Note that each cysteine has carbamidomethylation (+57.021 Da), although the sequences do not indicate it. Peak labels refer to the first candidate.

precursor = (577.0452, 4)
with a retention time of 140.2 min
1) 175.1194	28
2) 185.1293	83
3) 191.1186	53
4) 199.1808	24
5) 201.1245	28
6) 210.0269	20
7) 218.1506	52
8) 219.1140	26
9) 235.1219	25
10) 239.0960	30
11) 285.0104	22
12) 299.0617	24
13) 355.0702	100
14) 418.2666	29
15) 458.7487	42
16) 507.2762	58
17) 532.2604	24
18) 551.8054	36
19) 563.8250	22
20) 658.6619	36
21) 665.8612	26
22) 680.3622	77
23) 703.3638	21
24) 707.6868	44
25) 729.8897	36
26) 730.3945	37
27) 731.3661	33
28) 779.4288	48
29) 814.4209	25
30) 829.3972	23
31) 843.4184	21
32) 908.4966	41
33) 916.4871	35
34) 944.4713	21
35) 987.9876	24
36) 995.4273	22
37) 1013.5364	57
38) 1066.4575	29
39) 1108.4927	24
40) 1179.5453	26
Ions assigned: 185.1293 [b2+], 191.1186 [int(AF-CO)], 201.1245 [y2-NH3+], 218.1506 [y2+], 219.1140 [int(AF)], 235.1219 [int(PH)], 418.2666 [y4+], 458.7487 [y8++], 507.2762 [y9++], 563.8250 [y10++], 658.6619 [y17+++], 680.3622 [y6+], 707.6868 [y18+++], 731.3661 [y19+++], 779.4288 [y7+], 814.4209 [y14++], 916.4871 [y8+], 1013.5364 [y9+], 1179.5453 [b10+]
Proposed peptide: IAFSCVEKEDIPHVFDSIAK
P(correct): 99%
PTMs: only the fixed ones | Elemental formula: C104H161N25O32S | Monoisotopic mass: 2304.1460 Da | Explained intensity: 56% | Neutral mass: 2304.152 Da

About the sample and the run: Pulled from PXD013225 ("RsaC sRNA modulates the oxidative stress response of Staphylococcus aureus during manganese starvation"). Taxon: Staphylococcus aureus. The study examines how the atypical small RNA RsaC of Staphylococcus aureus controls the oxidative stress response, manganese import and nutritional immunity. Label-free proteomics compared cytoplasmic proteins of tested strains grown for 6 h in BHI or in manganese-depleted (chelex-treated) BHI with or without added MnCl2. Recorded for this sample: material: cytoplasmic proteins; method: label-free nanoLC-MS/MS. Digest: trypsin.